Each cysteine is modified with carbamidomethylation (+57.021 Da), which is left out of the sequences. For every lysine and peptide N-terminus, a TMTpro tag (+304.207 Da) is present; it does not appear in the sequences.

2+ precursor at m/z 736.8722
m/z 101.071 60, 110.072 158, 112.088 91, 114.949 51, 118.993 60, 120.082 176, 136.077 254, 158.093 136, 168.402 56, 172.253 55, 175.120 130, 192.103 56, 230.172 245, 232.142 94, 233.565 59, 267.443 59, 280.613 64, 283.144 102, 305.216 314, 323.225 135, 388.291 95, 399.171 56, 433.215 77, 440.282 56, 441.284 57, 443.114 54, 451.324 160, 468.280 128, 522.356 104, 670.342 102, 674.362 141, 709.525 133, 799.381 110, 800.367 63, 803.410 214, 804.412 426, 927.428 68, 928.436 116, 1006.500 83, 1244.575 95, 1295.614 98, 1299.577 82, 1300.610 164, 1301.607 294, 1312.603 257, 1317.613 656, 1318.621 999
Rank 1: YSDEQLNSGR
Certainty: almost certain, 99%
Also possible: none
Modified residues: only the fixed ones
Molecular formula: C55[13C]7H98N16[15N]2O23
Theoretical neutral mass: 1471.7228 Da
Error: +4.8 ppm
Matched intensity: 26%
Cleavages seen: 6 of 9
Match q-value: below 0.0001
Species: Mus musculus
Precursor neutral mass: 1471.730 Da
Identified fragments:
ion	m/z
cleaved tag	305.216
Imm-Y	136.077
y7	803.410
y6	674.362
y1-17	158.093
y1	175.120
b1	468.280
b4	799.381
b3	670.342
y2	232.142
Imm-R-17	112.088
y4	433.215
Imm-Q	101.071
a1	440.282

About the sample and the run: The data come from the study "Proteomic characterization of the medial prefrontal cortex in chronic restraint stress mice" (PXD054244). Origin (species): Mus musculus. Sample details: material: medial prefrontal cortex. Peptides were generated by digestion with trypsin. The instrument used was Orbitrap Fusion Lumos.